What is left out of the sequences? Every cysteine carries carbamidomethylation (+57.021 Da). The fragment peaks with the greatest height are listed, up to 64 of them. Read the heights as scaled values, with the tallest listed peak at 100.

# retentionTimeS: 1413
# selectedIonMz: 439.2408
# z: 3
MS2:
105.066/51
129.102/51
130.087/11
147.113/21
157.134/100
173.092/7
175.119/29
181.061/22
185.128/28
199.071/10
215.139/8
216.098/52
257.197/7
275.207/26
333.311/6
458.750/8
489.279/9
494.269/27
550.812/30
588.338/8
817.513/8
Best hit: SQLAGRDVSQVR, probability 99%
Mods: none | Theoretical neutral mass: 1314.7004 Da | Bonds covered: 5 of 11 | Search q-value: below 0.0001 | Protein match: Glucosamine-6-phosphate deaminase (nagB, A0ACD4B915) | Residues the ladder does not order: S1-Q2, G5-V8, S9-V11
Labelled peaks: 175.119: y1 | 489.279: y4 | 458.750: y8^2 | 494.269: y9^2 | 550.812: y10^2 | 216.098: b2 | 199.071: b2-17

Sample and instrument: Sample source (organism): Microbacterium sp. Experimental condition: strain: Viu2A. Protein digestion was performed with trypsin. Spectrometer: Q Exactive HF.